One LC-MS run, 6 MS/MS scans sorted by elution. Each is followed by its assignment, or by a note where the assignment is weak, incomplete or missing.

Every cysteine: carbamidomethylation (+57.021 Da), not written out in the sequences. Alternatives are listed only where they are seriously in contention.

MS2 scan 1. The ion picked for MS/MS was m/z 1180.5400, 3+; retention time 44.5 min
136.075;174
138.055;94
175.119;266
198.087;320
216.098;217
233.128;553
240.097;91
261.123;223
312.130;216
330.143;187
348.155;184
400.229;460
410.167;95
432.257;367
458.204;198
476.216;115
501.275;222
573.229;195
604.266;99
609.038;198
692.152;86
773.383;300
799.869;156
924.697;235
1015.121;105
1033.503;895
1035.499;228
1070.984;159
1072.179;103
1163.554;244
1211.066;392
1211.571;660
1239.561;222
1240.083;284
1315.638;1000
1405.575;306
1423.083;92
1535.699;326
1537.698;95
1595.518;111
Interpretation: GGTNPYSQQQGPPSGPQQGHGYPGQPYGSQTPQR at M+1 [30%]; or GGTNPYSQQQGPPSGPQQ(deam)GHGYPGQPYGSQTPQR [20%]; or GGTNPYSQQQGPPSGPQ(deam)QGHGYPGQPYGSQTPQR [20%]; or GGTNPYSQQ(deam)QGPPSGPQQGHGYPGQPYGSQTPQR [5%]; or other [25%]
Ion assignments, assuming the first:
ion	m/z
y1	175.119
y3	400.229
y4	501.275
y7	773.383
y9	1033.503
y12	1315.638
y23²⁺	1211.066
b3	216.098
b4	330.143
b3-H2O	198.087
b4-H2O	312.130
b5-NH3	410.167
b6-NH3	573.229
internal-PY-CO	233.128
internal-PY	261.123
internal-PYS	348.155
internal-TNPY	476.216
internal-PYSQQ	604.266
Y immonium	136.075
y23²⁺ M+1	1211.571

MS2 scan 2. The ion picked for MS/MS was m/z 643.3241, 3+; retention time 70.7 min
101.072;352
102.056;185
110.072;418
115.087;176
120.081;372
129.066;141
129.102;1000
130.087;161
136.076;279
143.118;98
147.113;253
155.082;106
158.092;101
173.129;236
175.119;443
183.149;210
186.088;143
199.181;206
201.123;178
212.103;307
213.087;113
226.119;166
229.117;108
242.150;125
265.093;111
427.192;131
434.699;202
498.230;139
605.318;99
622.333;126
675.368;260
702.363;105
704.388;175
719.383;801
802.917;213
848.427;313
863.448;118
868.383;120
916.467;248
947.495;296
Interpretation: PNSQAGQQGLVEPTQFAR [99%]
Ion assignments:
ion	m/z
y1	175.119
y5	622.333
y6	719.383
y7	848.427
y8	947.495
b2	212.103
b4	427.192
b5	498.230
b9	868.383
y1-NH3	158.092
y6-NH3	702.363
Q immonium	101.072
E immonium	102.056
F immonium	120.081

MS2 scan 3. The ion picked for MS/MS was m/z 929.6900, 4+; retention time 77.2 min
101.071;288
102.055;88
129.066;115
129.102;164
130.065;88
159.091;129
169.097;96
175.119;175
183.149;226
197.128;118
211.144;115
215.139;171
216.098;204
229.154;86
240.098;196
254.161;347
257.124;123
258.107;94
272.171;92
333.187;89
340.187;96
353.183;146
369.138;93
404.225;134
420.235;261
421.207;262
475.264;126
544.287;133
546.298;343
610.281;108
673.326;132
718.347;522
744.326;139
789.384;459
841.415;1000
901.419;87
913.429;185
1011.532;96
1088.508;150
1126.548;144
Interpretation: TKVSEEAESQQQWDTSKGEQVSQNGLPAEQGSPR [60%]; or other [40%]
Ion assignments:
ion	m/z
y1	175.119
y2	272.171
y5	544.287
y6	673.326
y8	841.415
y8²⁺	421.207
y10	1011.532
y2-H2O	254.161
Q immonium	101.071
E immonium	102.055
W immonium	159.091

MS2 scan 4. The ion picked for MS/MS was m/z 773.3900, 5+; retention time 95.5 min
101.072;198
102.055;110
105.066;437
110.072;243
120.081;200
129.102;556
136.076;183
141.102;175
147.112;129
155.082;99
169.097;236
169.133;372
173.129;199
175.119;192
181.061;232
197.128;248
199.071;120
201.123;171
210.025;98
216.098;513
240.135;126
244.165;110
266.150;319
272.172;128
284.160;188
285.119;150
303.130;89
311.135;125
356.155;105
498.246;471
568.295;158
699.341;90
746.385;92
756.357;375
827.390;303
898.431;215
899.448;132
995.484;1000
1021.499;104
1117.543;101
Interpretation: SQSAIATGHQAAGIGN(deam)QATGIGHQTIPVSLPAAGMGHQAR [20%]; or SQSAIATGHQAAGIGNQ(deam)ATGIGHQTIPVSLPAAGMGHQAR [10%]; or SQSAIATGHQAAGIGNQATGIGHQ(deam)TIPVSLPAAGMGHQAR [10%]; or SQSAIATGHQ(deam)AAGIGNQATGIGHQTIPVSLPAAGMGHQAR [10%]; or other [50%]
Ion assignments, assuming the first:
ion	m/z
y1	175.119
y5	568.295
y6	699.341
y7	756.357
y8	827.390
y9	898.431
y10	995.484
y10²⁺	498.246
b2	216.098
b3	303.130
b2-NH3	199.071
b3-H2O	285.119
b4-H2O	356.155
internal-PA-CO	141.102
internal-PA	169.097
internal-PV-CO	169.133
internal-SL-CO	173.129
internal-PV	197.128
internal-SL	201.123
internal-PAA	240.135
internal-PVS-H2O	266.150
internal-PVS	284.160
Q immonium	101.072
H immonium	110.072

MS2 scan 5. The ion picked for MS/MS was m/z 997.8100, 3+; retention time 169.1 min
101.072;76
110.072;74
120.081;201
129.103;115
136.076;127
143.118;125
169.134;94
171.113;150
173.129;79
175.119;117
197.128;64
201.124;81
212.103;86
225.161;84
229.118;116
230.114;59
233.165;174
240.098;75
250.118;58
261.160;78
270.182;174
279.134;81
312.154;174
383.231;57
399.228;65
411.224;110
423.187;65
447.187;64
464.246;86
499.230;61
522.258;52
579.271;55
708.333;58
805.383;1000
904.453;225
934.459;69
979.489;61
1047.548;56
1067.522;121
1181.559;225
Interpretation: GLVEPVDVVDN(deam)ADGTQTVNYVPSREGPY [50%]; or GLVEPVDVVDNADGTQ(deam)TVNYVPSREGPY [35%]; or other [15%]
Ion assignments, assuming the first:
ion	m/z
y2	279.134
y6	708.333
y7	805.383
y8	904.453
y9	1067.522
y10	1181.559
b2	171.113
b3	270.182
b4	399.228
y4-H2O	447.187
a2	143.118
internal-PV-CO	169.134
internal-TV-CO	173.129
internal-PV	197.128
internal-TV	201.124
internal-TQ-H2O	212.103
internal-VE	229.118
internal-TQ	230.114
internal-PVD	312.154
internal-PVDV	411.224
Q immonium	101.072
Y immonium	136.076

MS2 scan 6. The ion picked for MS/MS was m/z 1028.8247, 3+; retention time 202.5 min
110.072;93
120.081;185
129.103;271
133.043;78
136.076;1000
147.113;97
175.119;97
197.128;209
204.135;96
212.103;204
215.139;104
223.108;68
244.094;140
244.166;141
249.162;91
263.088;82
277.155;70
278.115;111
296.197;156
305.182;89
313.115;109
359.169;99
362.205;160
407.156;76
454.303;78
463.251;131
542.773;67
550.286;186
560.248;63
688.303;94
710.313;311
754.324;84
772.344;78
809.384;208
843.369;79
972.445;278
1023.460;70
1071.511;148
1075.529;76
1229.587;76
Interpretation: LTVPNFSNQTAYLYNESAVYVCSTGTGK [90%]
Ion assignments:
ion	m/z
y1	147.113
y2	204.135
y3	305.182
y4	362.205
y5	463.251
y6	550.286
y7	710.313
y8	809.384
y9	972.445
y10	1071.511
y12	1229.587
b2	215.139
y1-H2O	129.103
b2-H2O	197.128
b3-H2O	296.197
internal-PN	212.103
internal-NE	244.094
internal-YL-CO	249.162
internal-YL	277.155
internal-YN	278.115
internal-PNF	359.169
internal-YNE	407.156
internal-PNFSN	560.248
internal-PNFSNQ	688.303
F immonium	120.081
C(cam) immonium	133.043
Y immonium	136.076

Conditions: Sample: Homo sapiens. Sample details: material: peripheral blood mononuclear cells; treatment: untreated control; extract: nuclear proteins; method: Q Exactive LC-MS/MS. The experiment used HCD for fragmentation.